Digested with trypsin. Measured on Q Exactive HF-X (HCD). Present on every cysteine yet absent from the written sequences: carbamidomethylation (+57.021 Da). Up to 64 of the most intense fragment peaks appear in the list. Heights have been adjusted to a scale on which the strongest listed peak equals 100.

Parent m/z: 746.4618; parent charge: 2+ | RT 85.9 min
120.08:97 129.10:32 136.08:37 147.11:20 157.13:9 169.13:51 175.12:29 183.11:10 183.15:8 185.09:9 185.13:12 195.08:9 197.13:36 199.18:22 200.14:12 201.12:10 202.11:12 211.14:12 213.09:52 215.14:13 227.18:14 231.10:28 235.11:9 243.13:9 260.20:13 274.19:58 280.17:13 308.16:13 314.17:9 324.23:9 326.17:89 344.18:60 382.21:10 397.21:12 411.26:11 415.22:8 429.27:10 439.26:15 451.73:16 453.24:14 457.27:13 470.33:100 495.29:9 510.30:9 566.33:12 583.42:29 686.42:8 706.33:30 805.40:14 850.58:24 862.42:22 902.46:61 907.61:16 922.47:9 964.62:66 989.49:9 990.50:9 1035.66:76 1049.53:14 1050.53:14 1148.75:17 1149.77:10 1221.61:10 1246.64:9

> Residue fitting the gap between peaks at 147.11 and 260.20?
The gap comes to 113.09. The residue that fits is leucine or isoleucine (L/I), residue mass 113.08.

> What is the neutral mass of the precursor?
By the relation M = (m/z − 1.00728) × 2, M is 1490.909 Da.

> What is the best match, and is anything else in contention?
1. ETLIAGGPAVLPLLK (99%)

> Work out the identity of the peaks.
y4	470.33
b3-H2O	326.17
y11	1035.66
y10	964.62
b3	344.18
b2-H2O	213.09
int(TL-H2O)	197.13
y1-H2O	129.10
y5	583.42
b2	231.10
y8	850.58
int(LI-CO)	199.18
y1	147.11
y12	1148.75
b4-H2O	439.26
int(LI)	227.18
int(TL)	215.14
y2	260.20
b4	457.27
int(LP)	211.14
int(IA)	185.13
a4	429.27
int(LPL)	324.23
b5-H2O	510.30
int(IA-CO)	157.13
int(LP-CO)	183.15
Likely interfering peptide: YAAQLEALEPVFPVSETDVR/3 at m/z 745.38, with y1 175.12, b2 235.11, y2 274.19, y6 706.33, y7 805.40, y8 902.46, b9 989.49, y9 1049.53